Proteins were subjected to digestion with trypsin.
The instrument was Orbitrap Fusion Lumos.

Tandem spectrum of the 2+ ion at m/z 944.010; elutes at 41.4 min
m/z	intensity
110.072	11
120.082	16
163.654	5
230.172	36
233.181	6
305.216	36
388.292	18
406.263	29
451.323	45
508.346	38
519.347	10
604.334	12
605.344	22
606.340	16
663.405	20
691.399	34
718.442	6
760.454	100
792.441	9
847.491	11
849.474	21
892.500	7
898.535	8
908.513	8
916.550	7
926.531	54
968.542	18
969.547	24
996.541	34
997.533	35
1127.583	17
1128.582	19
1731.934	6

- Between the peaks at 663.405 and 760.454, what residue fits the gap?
  The interval measures 97.049 and matches proline (P), residue mass 97.053.

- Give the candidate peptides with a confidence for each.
  * [TMTpro]-TLGDTGFMPPDK[TMTpro] 90%

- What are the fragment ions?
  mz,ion
451.323,y1+ +K[TMTpro]
663.405,y3+ +PD
760.454,y4+ +P
406.263,b1+ +[TMTpro]-T
519.347,b2+ +L
691.399,b4+ +GD
792.441,b5+ +T
849.474,b6+ +G
996.541,b7+ +F
1127.583,b8+ +M
968.542,a7+
120.082,immonium F
305.216,cleaved tag
1128.582,b8+ isotope